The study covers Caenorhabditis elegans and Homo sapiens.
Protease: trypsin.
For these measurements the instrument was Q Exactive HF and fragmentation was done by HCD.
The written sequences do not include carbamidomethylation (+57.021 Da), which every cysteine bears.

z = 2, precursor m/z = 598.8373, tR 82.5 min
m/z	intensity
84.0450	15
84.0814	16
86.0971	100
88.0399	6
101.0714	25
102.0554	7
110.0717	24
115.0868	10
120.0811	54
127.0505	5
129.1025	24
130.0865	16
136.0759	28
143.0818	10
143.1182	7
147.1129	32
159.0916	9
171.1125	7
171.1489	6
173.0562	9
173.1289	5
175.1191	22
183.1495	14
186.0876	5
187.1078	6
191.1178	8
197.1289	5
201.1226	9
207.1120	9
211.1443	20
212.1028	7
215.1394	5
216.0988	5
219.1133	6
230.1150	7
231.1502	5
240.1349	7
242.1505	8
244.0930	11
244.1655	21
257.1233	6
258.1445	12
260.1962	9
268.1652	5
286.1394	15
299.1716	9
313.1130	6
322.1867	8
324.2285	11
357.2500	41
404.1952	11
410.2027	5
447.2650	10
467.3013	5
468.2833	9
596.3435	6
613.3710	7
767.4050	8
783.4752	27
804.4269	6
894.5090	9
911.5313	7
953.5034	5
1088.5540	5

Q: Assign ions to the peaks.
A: 84.0450: immonium Q-NH3, 84.0814: immonium K-NH3, 86.0971: immonium L/I, 88.0399: a1, 101.0714: immonium Q, 129.1025: y1-H2O, 130.0865: y1-NH3, 147.1129: y1, 173.0562: b2, 258.1445: a3, 260.1962: y2, 286.1394: b3, 299.1716: GLQ internal, 357.2500: y3, 467.3013: y4-H2O, 468.2833: y4-NH3, 596.3435: y5-NH3, 613.3710: y5, 783.4752: y7, 894.5090: y8-NH3, 911.5313: y8

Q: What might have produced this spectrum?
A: DGLQGIQQPLK
Reliability: 0.99

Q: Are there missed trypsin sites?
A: No, none.

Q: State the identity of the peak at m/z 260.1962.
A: The peak at m/z 260.1962 is y2: the last 2 residues (LK), charge 1+.

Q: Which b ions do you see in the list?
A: b2 and b3.

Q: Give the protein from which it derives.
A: PID domain-containing protein (CELE_R148.5, H2KZA6, Caenorhabditis elegans), residues 23 to 33.